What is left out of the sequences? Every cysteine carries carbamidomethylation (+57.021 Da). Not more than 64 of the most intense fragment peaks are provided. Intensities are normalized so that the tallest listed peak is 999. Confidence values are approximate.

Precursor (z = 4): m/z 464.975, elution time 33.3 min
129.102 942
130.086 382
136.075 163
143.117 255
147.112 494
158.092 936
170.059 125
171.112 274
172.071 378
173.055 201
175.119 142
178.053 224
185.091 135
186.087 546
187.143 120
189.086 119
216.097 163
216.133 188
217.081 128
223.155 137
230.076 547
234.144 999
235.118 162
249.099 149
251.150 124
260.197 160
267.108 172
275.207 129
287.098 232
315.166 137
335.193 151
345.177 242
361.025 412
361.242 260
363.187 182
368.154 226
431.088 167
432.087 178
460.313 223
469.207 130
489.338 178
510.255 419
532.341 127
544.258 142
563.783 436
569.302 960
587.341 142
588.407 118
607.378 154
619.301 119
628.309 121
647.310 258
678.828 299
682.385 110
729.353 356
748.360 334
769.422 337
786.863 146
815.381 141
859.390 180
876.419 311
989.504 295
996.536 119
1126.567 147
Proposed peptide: IGGGDTTEHIQTHFESK (medium, 65%); else LGGGDTTEHIQTHFESK (very low, 30%)
Mass alone cannot separate the I and L versions.
Fragment assignments (first sequence): 129.10 -> y1-H2O, 130.09 -> y1-NH3, 143.12 -> a2, 147.11 -> y1, 171.11 -> b2, 172.07 -> int GGG, 216.13 -> y2-H2O, 230.08 -> int GGD, 234.14 -> y2, 287.10 -> int GGGD, 345.18 -> y3-H2O, 363.19 -> y3, 368.15 -> int TEH, 469.21 -> int TTEH, 510.26 -> y4, 563.78 -> y9++, 619.30 -> y10-H2O++, 628.31 -> y10++, 647.31 -> y5, 678.83 -> y11++, 729.35 -> y12++, 748.36 -> y6, 786.86 -> y13++, 815.38 -> y14++, 859.39 -> y7-NH3, 876.42 -> y7, 989.50 -> y8, 1126.57 -> y9

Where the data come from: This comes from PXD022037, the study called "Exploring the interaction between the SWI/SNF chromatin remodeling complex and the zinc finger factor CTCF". This sample is of Homo sapiens origin. Conditions of this sample: strain: WiT49; material: cell lysate immunoprecipitate; genotype: CTCF overexpression; treatment: anti-CTCF immunoprecipitation; lysate pretreatment: Benzonase. The enzyme used for digestion was trypsin. Acquired on Q Exactive HF with HCD.